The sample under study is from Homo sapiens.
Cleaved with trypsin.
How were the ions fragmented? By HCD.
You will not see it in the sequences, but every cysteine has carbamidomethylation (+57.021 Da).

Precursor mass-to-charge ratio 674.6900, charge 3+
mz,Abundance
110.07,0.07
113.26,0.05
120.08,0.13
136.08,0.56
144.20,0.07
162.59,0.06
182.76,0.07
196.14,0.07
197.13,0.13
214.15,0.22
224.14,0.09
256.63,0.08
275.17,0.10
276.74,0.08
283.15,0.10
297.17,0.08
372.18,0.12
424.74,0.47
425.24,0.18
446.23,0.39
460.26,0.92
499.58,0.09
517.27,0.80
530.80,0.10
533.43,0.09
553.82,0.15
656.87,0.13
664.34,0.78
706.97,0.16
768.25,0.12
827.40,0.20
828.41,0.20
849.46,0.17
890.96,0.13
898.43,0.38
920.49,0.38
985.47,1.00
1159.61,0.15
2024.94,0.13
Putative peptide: QLLLFHNAVSAYFAGNQK selected as M+1 [85%]; QLLLFHN(+0.98)AVSAYFAGNQK [5%]
Molecular formula: C94H141N25O25 | Monoisotopic mass: 2020.0530 Da | Intensity explained: 78% | From protein: Arfaptin-2 (ARFIP2, P53365) | Protein positions: 297-314 | Organism: Homo sapiens | Order taken from the database: Q1-V9, G15-N16, Q17-K18
Peak assignments, assuming the first: imm. H (110.07), imm. F (120.08), imm. Y (136.08), a2 (214.15), b2-H2O (224.14), y2 (275.17), y3-NH3 (372.18), b7-H2O++ (424.74), b7-NH3++ (425.24), y4 (446.23), b8-H2O++ (460.26), y5 (517.27), y6 (664.34), y7 (827.40), y7 isotope (828.41), b7-NH3 (849.46), y8 (898.43), b8-NH3 (920.49), y9 (985.47)